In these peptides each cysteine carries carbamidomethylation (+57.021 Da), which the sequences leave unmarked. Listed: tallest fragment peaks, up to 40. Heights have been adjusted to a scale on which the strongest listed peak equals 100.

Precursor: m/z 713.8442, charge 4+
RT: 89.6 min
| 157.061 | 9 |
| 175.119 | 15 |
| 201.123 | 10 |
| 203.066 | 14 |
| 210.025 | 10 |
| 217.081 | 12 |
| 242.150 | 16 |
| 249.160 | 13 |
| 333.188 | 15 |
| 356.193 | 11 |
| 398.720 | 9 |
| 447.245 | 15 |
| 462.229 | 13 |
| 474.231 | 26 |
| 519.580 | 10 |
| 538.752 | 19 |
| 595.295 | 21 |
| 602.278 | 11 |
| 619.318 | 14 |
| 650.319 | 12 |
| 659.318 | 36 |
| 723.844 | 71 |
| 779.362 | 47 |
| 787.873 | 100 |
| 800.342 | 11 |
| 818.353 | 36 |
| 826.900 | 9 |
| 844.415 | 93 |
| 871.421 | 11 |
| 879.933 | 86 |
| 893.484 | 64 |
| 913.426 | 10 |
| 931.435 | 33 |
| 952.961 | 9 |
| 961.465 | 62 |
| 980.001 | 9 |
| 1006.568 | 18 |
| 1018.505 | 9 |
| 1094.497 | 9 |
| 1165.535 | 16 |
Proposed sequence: GKDETASEIYALQEQLEAREEESAR [confident]
Mods: none
Elemental formula: C118H190N34O48
Error: +0.2 ppm
From protein: Leucine-rich repeat-containing protein DDB_G0290503 isoform X1 (LOC106569441, A0ABM3CUI0)
Location: 1370-1394
Taxon: Salmo salar
Precursor neutral mass: 2851.348 Da
Stretches of unproven order: G1-A6, S7-E8, A18-E21, S23-A24
Assignments:
175.119  y1
217.081  internal SE
242.150  internal LQ
333.188  y3
462.229  y4
474.231  y8(2+)
538.752  y9(2+)
595.295  y10(2+)
602.278  b6
650.319  y11-H2O(2+)
659.318  y11(2+)
723.844  y12(2+)
779.362  y13-NH3(2+)
787.873  y13(2+)
800.342  b8-H2O
818.353  b8
844.415  y14(2+)
871.421  y15-NH3(2+)
879.933  y15(2+)
913.426  b9-H2O
931.435  b9
952.961  y16-NH3(2+)
961.465  y16(2+)
1094.497  b10
1165.535  b11

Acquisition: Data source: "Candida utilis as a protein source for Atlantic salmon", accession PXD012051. Sample: Salmo salar. The sample: material: blood plasma. For digestion, trypsin was used. Note that the instrument was Q Exactive.